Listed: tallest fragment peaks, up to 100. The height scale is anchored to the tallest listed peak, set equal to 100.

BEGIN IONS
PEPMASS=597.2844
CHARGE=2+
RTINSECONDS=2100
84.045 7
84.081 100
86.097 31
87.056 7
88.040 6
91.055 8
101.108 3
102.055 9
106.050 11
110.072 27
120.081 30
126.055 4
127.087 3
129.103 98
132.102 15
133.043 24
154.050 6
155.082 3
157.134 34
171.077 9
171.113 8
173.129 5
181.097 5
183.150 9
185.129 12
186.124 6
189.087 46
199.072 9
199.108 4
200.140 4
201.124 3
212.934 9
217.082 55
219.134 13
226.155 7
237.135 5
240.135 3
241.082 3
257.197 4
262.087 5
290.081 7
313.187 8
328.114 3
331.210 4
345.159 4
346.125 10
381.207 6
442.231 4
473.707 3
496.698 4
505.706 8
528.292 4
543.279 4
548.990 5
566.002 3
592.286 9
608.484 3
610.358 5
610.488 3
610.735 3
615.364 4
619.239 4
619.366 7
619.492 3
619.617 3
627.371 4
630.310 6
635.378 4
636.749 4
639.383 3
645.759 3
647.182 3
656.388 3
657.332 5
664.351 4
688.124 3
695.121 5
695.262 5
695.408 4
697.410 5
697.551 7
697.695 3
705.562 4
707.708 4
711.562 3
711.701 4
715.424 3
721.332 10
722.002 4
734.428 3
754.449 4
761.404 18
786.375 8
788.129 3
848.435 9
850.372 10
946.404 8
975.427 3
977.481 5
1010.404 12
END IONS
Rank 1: SEESPSKETSL [99%]
Modifications: none | Calculated mass: 1192.5459 Da | Mass error: +7.0 ppm | Backbone bonds with an ion: 6 of 10 | From protein: Microtubule-associated protein 1A (MAP1A, P78559) | Species: Homo sapiens | Measured neutral mass: 1192.554 Da
Matched peaks:
m/z 84.045: imm E-H2O
m/z 84.081: imm K-NH3
m/z 86.097: imm L/I
m/z 101.108: imm K
m/z 102.055: imm E
m/z 132.102: y1
m/z 189.087: a2
m/z 199.072: b2-H2O
m/z 201.124: y2-H2O
m/z 217.082: b2
m/z 219.134: y2
m/z 313.187: internal-PSK
m/z 328.114: b3-H2O
m/z 346.125: b3
m/z 381.207: y7++
m/z 442.231: internal-PSKE
m/z 543.279: internal-PSKET
m/z 630.310: internal-PSKETS
m/z 664.351: y6
m/z 761.404: y7
m/z 848.435: y8
m/z 975.427: b9
m/z 977.481: y9

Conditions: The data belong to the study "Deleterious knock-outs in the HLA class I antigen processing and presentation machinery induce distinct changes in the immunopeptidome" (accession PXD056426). The sample was taken from Homo sapiens. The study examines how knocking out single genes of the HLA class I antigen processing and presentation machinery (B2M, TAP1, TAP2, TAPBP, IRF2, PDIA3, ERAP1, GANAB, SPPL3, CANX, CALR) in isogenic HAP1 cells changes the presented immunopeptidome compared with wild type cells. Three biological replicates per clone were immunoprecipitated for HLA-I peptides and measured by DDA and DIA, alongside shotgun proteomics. Experimental condition: strain: HAP1; material: cultured cells; extract: HLA class I immunopeptides (W6/32 immunoprecipitation). The spectra come from peptides that were not subjected to protease digestion. Tandem mass spectra were obtained on Q Exactive HF by means of HCD fragmentation.